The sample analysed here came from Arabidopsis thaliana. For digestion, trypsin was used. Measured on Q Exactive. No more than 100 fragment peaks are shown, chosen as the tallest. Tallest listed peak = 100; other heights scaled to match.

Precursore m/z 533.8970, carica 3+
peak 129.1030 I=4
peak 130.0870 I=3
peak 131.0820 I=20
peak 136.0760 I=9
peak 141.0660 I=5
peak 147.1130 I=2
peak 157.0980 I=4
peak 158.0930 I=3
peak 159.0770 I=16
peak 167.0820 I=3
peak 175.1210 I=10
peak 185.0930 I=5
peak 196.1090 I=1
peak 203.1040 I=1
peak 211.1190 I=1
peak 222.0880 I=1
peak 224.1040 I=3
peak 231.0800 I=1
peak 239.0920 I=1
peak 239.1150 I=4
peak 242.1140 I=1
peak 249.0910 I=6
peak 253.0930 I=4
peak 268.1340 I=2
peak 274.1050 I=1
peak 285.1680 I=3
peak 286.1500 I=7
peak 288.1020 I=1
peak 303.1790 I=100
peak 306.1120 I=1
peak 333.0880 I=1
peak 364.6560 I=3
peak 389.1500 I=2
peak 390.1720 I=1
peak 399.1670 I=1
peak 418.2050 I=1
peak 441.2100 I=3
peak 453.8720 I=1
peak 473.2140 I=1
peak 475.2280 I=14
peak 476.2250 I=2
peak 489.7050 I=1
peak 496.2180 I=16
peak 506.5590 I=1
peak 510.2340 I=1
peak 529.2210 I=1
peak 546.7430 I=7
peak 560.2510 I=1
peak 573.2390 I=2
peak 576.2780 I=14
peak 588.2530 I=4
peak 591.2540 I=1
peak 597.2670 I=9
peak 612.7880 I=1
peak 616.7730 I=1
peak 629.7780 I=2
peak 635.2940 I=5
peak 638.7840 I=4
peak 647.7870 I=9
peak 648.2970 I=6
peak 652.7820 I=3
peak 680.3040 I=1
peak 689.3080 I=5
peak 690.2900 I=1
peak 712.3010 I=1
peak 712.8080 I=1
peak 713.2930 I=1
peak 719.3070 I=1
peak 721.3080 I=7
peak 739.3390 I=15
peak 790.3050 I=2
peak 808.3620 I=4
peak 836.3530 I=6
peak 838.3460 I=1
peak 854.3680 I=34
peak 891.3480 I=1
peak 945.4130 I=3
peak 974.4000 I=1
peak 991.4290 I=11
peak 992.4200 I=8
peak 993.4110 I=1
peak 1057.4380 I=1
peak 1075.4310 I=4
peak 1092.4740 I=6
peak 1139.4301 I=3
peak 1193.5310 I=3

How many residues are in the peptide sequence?
14 residues long.

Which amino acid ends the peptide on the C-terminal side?
It is arginine (R).

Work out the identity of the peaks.
175.12 y1 +R; 303.18 y2 +Q; 418.21 y3 +D; 475.23 y4 +G; 576.28 y5 +T; 739.34 y6 +Y; 854.37 y7 +S[Formyl]; 991.43 y8 +H; 496.22 y8^2; 1092.47 y9 +T; 546.74 y9^2; 1193.53 y10 +T; 597.27 y10^2; 647.79 y11^2 +T; 721.31 y12^2 +M[Oxidation]; 159.08 b2 +GT; 306.11 b3 +M[Oxidation]; 713.29 b13^2; 158.09 y1-17; 285.17 y2-18; 286.15 y2-17; 836.35 y7-18; 974.40 y8-17; 588.25 y10-18^2; 638.78 y11-18^2; 689.31 y12-64^2; 712.30 y12-18^2; 141.07 b2-18; 242.11 b3-64; 288.10 b3-18; 389.15 b4-18; 591.25 b6-18; 364.66 b7-18^2; 131.08 a2; 185.09 TT-18 internal; 203.10 TT internal; 211.12 TH-28 internal; 231.08 TM[Oxidation]-18 internal; 239.12 TH internal; 249.09 TM[Oxidation] internal; 253.09 HS[Formyl] internal; 274.11 TGD internal; 441.21 TTTH internal; 136.08 imm Y; 712.81 y12-18^2+i

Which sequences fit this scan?
1) GTM[Oxidation]TTTHS[Formyl]YTGDQR, probability 90%

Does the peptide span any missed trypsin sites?
No site was missed.

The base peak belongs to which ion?
Identity of m/z 303.1790: y2 - the last 2 residues (QR), charge 1+.

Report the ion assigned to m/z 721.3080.
m/z 721.3080 represents y12^2, namely the last 12 residues (MTTTHSYTGDQR), charge 2+.

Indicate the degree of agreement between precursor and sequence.
The mass error is +3.8 ppm, as the calculated m/z is 533.8950.